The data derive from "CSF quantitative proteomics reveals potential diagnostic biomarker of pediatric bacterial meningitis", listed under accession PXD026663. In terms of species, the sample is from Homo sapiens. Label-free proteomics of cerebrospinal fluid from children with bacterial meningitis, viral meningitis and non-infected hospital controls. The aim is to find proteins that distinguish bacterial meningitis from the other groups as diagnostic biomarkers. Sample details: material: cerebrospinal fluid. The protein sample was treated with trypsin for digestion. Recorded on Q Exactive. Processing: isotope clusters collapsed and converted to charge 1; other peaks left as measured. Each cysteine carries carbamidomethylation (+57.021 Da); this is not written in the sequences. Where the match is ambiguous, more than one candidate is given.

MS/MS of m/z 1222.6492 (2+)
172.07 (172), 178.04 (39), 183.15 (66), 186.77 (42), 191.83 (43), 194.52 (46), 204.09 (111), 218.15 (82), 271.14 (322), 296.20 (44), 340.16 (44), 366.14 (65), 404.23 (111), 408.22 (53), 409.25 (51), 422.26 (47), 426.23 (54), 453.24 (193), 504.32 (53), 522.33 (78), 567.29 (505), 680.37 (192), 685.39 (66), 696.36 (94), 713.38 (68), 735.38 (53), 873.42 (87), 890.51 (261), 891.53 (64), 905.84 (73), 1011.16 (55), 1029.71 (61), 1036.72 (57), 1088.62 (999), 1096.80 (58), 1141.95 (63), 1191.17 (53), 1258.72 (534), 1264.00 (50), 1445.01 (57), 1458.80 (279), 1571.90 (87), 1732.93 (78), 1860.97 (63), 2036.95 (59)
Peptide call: GNVLSLECIAEGLPTPIIYWAK, probability 99%
Modified residues: only the fixed ones
Chemical formula: C113H178N26O32S
Theoretical neutral mass: 2443.2821 Da
Mass error: +0.7 ppm
Share of listed intensity explained: 74%
Bond coverage: 13 of 21
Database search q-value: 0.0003
Residues the ladder does not order: G1-N2, L4-L6, A10-E11, G12-L13, P14-T15, P16-I17, A21-K22
Ions assigned:
y_2+ +AK: 218.15
y_3+ +W: 404.23
y_4+ +Y: 567.29
y_5+ +I: 680.37
y_7+ +PI: 890.51
y_9+ +PT: 1088.62
y_11+ +GL: 1258.72
y_13+ +AE: 1458.80
y_14+ +I: 1571.90
y_16+ +EC: 1860.97
b_2+ +GN: 172.07
b_3+ +V: 271.14
b_7+: 713.38
b_8+ +C: 873.42
y_12-H2O++: 685.39
b_5-H2O+: 453.24
b_7-NH3+: 696.36
int. LPTP: 409.25
int. PTPII: 522.33